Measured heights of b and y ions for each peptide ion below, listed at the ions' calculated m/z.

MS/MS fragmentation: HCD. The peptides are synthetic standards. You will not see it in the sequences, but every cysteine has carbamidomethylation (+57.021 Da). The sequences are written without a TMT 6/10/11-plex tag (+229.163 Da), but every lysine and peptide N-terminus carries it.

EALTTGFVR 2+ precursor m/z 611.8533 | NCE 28
175.119, 100 <y1+>;
274.187, 5 <y2+>;
359.213, 55 <b1+>;
421.256, 2 <y3+>;
430.250, 22 <b2+>;
478.277, 6 <y4+>;
543.334, 23 <b3+>;
579.325, 7 <y5+>;
644.382, 13 <b4+>;
680.373, 13 <y6+>;
745.429, 8 <b5+>;
793.457, 9 <y7+>;
802.451, 28 <b6+>;
864.494, 24 <y8+>;
949.519, 32 <b7+>;
1048.588, 20 <b8+>

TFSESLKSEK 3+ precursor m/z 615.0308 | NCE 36
331.218, 53 <b1+>;
376.276, 100 <y1+>;
475.308, 31 <y4++>;
478.286, 27 <b2+>;
505.318, 20 <y2+>;
531.850, 13 <y5++>;
565.318, 18 <b3+>;
575.366, 60 <y6++>;
592.350, 62 <y3+>;
626.371, 42 <b7++>;
639.887, 18 <y7++>;
669.887, 11 <b8++>;
683.403, 49 <y8++>;
694.361, 40 <b4+>;
734.408, 38 <b9++>;
756.937, 91 <y9++>;
781.393, 22 <b5+>;
894.477, 18 <b6+>;
949.608, 11 <y4+>;
1149.724, 7 <y6+>

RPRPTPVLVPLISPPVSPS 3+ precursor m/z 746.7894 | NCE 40
106.050, 2 <y1+>;
203.103, 100 <y2+>;
290.135, 26 <y3+>;
386.271, 10 <b1+>;
486.256, 4 <y5+>;
517.327, 14 <b7++>;
573.869, 38 <b8++>;
583.309, 23 <y6+>;
623.403, 68 <b9++>;
639.425, 3 <b3+>;
671.930, 33 <b10++>;
728.472, 63 <b11++>;
785.014, 16 <b12++>;
828.530, 13 <b13++>;
877.056, 2 <b14++>;
925.583, 3 <b15++>;
975.117, 2 <b16++>;
1146.731, 2 <b8+>;
1245.799, 5 <b9+>

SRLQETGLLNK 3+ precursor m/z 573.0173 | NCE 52
237.155, 63 <b2++>;
293.697, 7 <b3++>;
317.202, 48 <b1+>;
357.727, 19 <b4++>;
376.276, 94 <y1+>;
422.248, 24 <b5++>;
472.772, 17 <b6++>;
473.303, 50 <b2+>;
490.319, 100 <y2+>;
501.283, 52 <b7++>;
557.825, 7 <b8++>;
586.387, 46 <b3+>;
603.403, 35 <y3+>;
714.446, 7 <b4+>;
716.487, 4 <y4+>;
773.508, 4 <y5+>;
843.489, 9 <b5+>;
874.556, 2 <y6+>;
944.536, 6 <b6+>;
1001.558, 20 <b7+>;
1114.642, 6 <b8+>

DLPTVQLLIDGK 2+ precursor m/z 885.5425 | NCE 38
345.197, 100 <b1+>;
376.276, 8 <y1+>;
433.297, 94 <y2+>;
458.281, 55 <b2+>;
548.324, 26 <y3+>;
555.334, 7 <b3+>;
656.382, 19 <b4+>;
661.408, 18 <y4+>;
755.450, 14 <b5+>;
774.492, 15 <y5+>;
883.509, 20 <b6+>;
887.576, 10 <y6+>;
996.593, 11 <b7+>;
1015.635, 7 <y7+>;
1109.677, 8 <b8+>;
1114.703, 3 <y8+>;
1215.751, 2 <y9+>;
1222.761, 2 <b9+>;
1312.804, 11 <y10+>;
1337.788, 6 <b10+>;
1425.888, 2 <y11+>

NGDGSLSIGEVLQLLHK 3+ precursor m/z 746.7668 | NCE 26
257.171, 20 <y2++>;
313.713, 11 <y3++>;
370.255, 9 <y4++>;
376.276, 49 <y1+>;
434.284, 11 <y5++>;
490.826, 14 <y6++>;
513.335, 100 <y2+>;
516.262, 23 <b3+>;
540.361, 11 <y7++>;
626.419, 49 <y3+>;
633.393, 6 <y9++>;
660.315, 3 <b5+>;
739.503, 29 <y4+>;
773.399, 14 <b6+>;
860.431, 11 <b7+>;
862.019, 17 <y14++>;
867.561, 17 <y5+>;
932.012, 29 <b16++>;
973.515, 17 <b8+>;
980.645, 11 <y6+>;
1030.537, 3 <b9+>;
1079.714, 3 <y7+>;
1159.579, 20 <b10+>;
1258.648, 14 <b11+>;
1265.778, 3 <y9+>;
1371.732, 9 <b12+>;
1499.790, 3 <b13+>;
1612.874, 3 <b14+>;
1725.958, 6 <b15+>

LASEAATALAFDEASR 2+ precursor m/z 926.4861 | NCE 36
175.119, 28 <y1+>;
262.151, 6 <y2+>;
333.188, 33 <y3+>;
343.254, 67 <b1+>;
414.291, 43 <b2+>;
462.231, 100 <y4+>;
501.323, 20 <b3+>;
577.258, 9 <y5+>;
630.366, 40 <b4+>;
701.403, 32 <b5+>;
724.326, 7 <y6+>;
772.440, 24 <b6+>;
795.363, 12 <y7+>;
873.488, 17 <b7+>;
908.447, 8 <y8+>;
944.525, 18 <b8+>;
979.484, 9 <y9+>;
1057.609, 10 <b9+>;
1080.532, 9 <y10+>;
1128.646, 6 <b10+>;
1151.569, 8 <y11+>;
1222.606, 10 <y12+>;
1275.715, 1 <b11+>;
1351.649, 2 <y13+>;
1390.742, 2 <b12+>;
1438.681, 4 <y14+>;
1509.718, 4 <y15+>

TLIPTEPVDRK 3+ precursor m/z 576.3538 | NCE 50
266.692, 11 <y2++>;
331.218, 94 <b1+>;
376.276, 35 <y1+>;
422.266, 10 <y5++>;
444.302, 100 <b2+>;
532.377, 13 <y2+>;
557.386, 52 <b3+>;
585.838, 7 <y8++>;
755.486, 4 <b5+>;
843.525, 12 <y5+>;
1073.615, 2 <y7+>;
1170.668, 11 <y8+>

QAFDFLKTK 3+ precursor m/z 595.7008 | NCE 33
120.081, 2 <F immonium>;
358.229, 19 <b1+>;
376.276, 9 <y1+>;
417.794, 6 <y3++>;
429.266, 7 <b2+>;
474.336, 6 <y4++>;
477.323, 11 <y2+>;
547.871, 100 <y5++>;
576.334, 4 <b3+>;
605.384, 6 <y6++>;
654.889, 8 <b7++>;
678.918, 8 <y7++>;
691.361, 28 <b4+>;
705.413, 3 <b8++>;
714.437, 21 <y8++>;
834.581, 2 <y3+>;
838.430, 2 <b5+>;
951.514, 1 <b6+>

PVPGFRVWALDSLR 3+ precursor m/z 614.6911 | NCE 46
175.119, 100 <y1+>;
288.203, 8 <y2+>;
327.223, 3 <b1+>;
375.235, 78 <y3+>;
426.291, 57 <b2+>;
442.271, 6 <b6++>;
490.262, 9 <y4+>;
491.805, 2 <b7++>;
580.366, 20 <b4+>;
584.845, 4 <b8++>;
603.346, 9 <y5+>;
620.364, 10 <b9++>;
674.383, 19 <y6+>;
676.906, 2 <b10++>;
708.891, 9 <y12++>;
727.434, 7 <b5+>;
734.419, 18 <b11++>;
860.462, 20 <y7+>;
959.531, 11 <y8+>;
1168.683, 2 <b8+>

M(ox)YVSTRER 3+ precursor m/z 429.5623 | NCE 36
175.119, 100 <y1+>;
230.635, 13 <y3++>;
281.159, 15 <y4++>;
304.162, 17 <y2+>;
324.675, 6 <y5++>;
374.209, 10 <y6++>;
377.206, 19 <b1+>;
455.741, 38 <y7++>;
460.263, 17 <y3+>;
540.269, 18 <b2+>;
648.342, 14 <y5+>;
747.411, 7 <y6+>;
910.474, 5 <y7+>

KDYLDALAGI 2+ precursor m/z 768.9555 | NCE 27
132.102, 2 <y1+>;
189.123, 3 <y2+>;
260.160, 4 <y3+>;
373.245, 2 <y4+>;
444.282, 1 <y5+>;
547.318, 47 <b5++>;
582.837, 31 <b6++>;
639.379, 79 <b7++>;
674.897, 100 <b8++>;
702.455, 4 <b2+>;
703.408, 40 <b9++>;
835.456, 1 <y8+>;
978.602, 1 <b4+>;
1093.629, 2 <b5+>;
1164.667, 2 <b6+>;
1277.751, 2 <b7+>